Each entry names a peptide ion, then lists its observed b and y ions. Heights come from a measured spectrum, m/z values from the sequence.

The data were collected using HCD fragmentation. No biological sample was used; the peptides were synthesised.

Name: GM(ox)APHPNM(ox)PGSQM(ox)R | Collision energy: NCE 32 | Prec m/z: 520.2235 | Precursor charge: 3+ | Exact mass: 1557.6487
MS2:
175.119 7 "y1"
205.064 85 "b2"
276.101 19 "b3"
346.163 42 "y6²⁺"
361.158 9 "b7²⁺"
434.676 7 "b8²⁺"
450.213 12 "y3"
510.213 8 "b5"
525.229 34 "y9²⁺"
537.245 28 "y4"
593.758 39 "y10²⁺"
594.266 41 "y5"
642.285 26 "y11²⁺"
677.803 54 "y12²⁺"
691.319 100 "y6"
721.309 17 "b7"
838.355 8 "y7"
868.344 12 "b8"
952.398 6 "y8"
1049.450 34 "y9"

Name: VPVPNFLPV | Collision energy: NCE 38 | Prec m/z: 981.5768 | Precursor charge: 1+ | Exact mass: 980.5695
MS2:
197.128 100 "b2"
215.139 68 "y2"
296.197 25 "b3"
328.223 7 "y3"
393.250 7 "b4"
507.293 11 "b5"
654.361 14 "b6"
767.445 4 "b7"

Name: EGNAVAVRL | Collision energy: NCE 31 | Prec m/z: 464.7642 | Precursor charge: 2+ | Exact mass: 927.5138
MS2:
132.102 11 "y1"
187.071 4 "b2"
288.203 8 "y2"
301.114 12 "b3"
372.151 8 "b4"
387.271 14 "y3"
458.309 100 "y4"
557.377 60 "y5"
628.414 23 "y6"
742.457 10 "y7"
799.478 7 "y8"

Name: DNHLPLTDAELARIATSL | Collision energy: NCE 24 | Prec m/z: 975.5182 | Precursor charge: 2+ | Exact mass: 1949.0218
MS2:
110.071 3 "imm. H"
132.102 2 "y1"
367.136 55 "b3"
480.220 100 "b4"
504.303 2 "y5"
660.404 5 "y6"
690.357 5 "b6"
780.412 4 "b14²⁺"
792.454 4 "y15²⁺"
815.931 10 "b15²⁺"
860.983 23 "y16²⁺"
866.455 10 "b16²⁺"
906.432 6 "b8"
909.971 10 "b17²⁺"
918.005 15 "y17²⁺"
1044.605 7 "y10"
1106.511 3 "b10"
1159.632 4 "y11"
1260.679 4 "y12"
1470.816 39 "y14"

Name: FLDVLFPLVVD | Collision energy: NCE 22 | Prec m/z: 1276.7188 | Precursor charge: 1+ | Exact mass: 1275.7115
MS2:
376.187 2 "b3"
475.255 6 "b4"
542.318 100 "y5"
588.339 15 "b5"
689.387 31 "y6"
735.408 51 "b6"
802.471 7 "y7"
832.460 6 "b7"
945.544 19 "b8"
1044.613 70 "b9"
1143.681 33 "b10"

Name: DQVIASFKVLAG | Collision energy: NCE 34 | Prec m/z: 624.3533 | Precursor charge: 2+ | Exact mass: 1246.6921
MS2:
147.076 7 "y2"
244.093 100 "b2"
260.160 1 "y3"
343.161 40 "b3"
456.245 5 "b4"
487.324 4 "y5"
527.282 2 "b5"
614.314 1 "b6"
634.392 3 "y6"
721.424 4 "y7"
792.461 9 "y8"
889.478 1 "b8"
905.545 6 "y9"
988.546 8 "b9"
1004.614 2 "y10"
1101.630 2 "b10"

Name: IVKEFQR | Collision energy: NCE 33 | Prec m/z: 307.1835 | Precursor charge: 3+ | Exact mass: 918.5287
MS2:
175.119 35 "y1"
303.178 9 "y2"
354.195 10 "y5²⁺"
450.246 43 "y3"
579.289 100 "y4"
707.383 22 "y5"

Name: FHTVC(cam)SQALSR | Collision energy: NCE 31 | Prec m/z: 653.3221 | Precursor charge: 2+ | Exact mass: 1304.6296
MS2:
175.119 4 "y1"
262.151 3 "y2"
285.135 100 "b2"
375.235 2 "y3"
386.182 17 "b3"
446.272 4 "y4"
485.251 2 "b4"
574.331 2 "y5"
579.788 28 "y10²⁺"
661.363 9 "y6"
821.393 28 "y7"
920.462 36 "y8"
1021.510 96 "y9"

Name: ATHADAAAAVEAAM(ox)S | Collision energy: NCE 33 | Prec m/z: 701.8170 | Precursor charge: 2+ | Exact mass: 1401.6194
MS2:
106.050 2 "y1"
173.092 4 "b2"
253.085 72 "y2"
310.151 15 "b3"
324.122 27 "y3"
355.167 6 "b8²⁺"
381.188 13 "b4"
390.685 32 "b9²⁺"
395.159 9 "y4"
440.220 55 "b10²⁺"
496.215 17 "b5"
504.741 65 "b11²⁺"
524.202 4 "y5"
540.259 15 "b12²⁺"
567.252 25 "b6"
575.778 2 "b13²⁺"
638.289 41 "b7"
709.326 54 "b8"
780.363 100 "b9"
836.382 3 "y9"
879.432 38 "b10"
1008.474 25 "b11"
1079.512 17 "b12"
1150.549 10 "b13"

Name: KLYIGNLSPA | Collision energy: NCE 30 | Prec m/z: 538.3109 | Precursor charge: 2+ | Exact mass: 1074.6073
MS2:
187.108 100 "y2"
274.140 7 "y3"
405.250 2 "b3"
518.334 3 "b4"
575.355 1 "b5"
689.398 5 "b6"
802.482 7 "b7"
889.514 25 "b8"

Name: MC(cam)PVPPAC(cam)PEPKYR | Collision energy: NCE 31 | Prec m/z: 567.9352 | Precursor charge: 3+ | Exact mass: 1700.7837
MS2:
175.119 1 "y1"
292.078 11 "b2"
559.277 9 "y9²⁺"
563.330 3 "y4"
607.803 100 "y10²⁺"
657.337 1 "y11²⁺"
705.864 2 "y12²⁺"
789.425 4 "y6"
1117.546 3 "y9"
1214.599 3 "y10"

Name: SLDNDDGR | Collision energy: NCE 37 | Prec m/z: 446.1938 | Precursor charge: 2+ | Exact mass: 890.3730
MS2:
175.119 35 "y1"
201.123 21 "b2"
232.140 100 "y2"
316.150 3 "b3"
347.167 44 "y3"
462.194 10 "y4"
576.237 45 "y5"
691.264 78 "y6"
804.348 1 "y7"

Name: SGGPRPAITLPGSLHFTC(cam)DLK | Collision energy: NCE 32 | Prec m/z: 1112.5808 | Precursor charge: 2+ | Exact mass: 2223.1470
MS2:
147.113 4 "y1"
260.197 10 "y2"
375.224 4 "y3"
455.236 15 "b5"
535.254 21 "y4"
596.328 2 "b13²⁺"
636.302 37 "y5"
721.399 33 "b15²⁺"
736.410 8 "b8"
783.371 32 "y6"
794.933 18 "b16²⁺"
837.458 9 "b9"
845.457 17 "b17²⁺"
920.429 22 "y7"
925.473 9 "b18²⁺"
950.542 53 "b10"
982.986 100 "b19²⁺"
1033.514 3 "y8"
1039.528 30 "b20²⁺"
1040.554 3 "y19²⁺"
1047.595 3 "b11"
1120.546 2 "y9"
1177.567 2 "y10"
1191.648 9 "b13"
1274.620 29 "y11"
1304.732 43 "b14"
1441.791 27 "b15"
1488.752 5 "y13"
1588.859 15 "b16"
1601.836 2 "y14"
1672.873 2 "y15"
1689.907 4 "b17"
1769.925 4 "y16"

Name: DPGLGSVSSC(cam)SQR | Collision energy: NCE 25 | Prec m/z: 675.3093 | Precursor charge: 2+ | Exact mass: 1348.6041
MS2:
175.119 3 "y1"
213.087 11 "b2"
270.108 37 "b3"
383.193 32 "b4"
390.210 3 "y3"
440.214 14 "b5"
484.217 1 "y9²⁺"
527.246 11 "b6"
540.759 3 "y10²⁺"
550.240 4 "y4"
569.269 7 "y11²⁺"
617.796 20 "y12²⁺"
626.314 11 "b7"
637.272 14 "y5"
713.346 5 "b8"
724.304 45 "y6"
800.378 1 "b9"
823.373 19 "y7"
910.405 20 "y8"
967.426 100 "y9"
1080.510 6 "y10"
1137.532 9 "y11"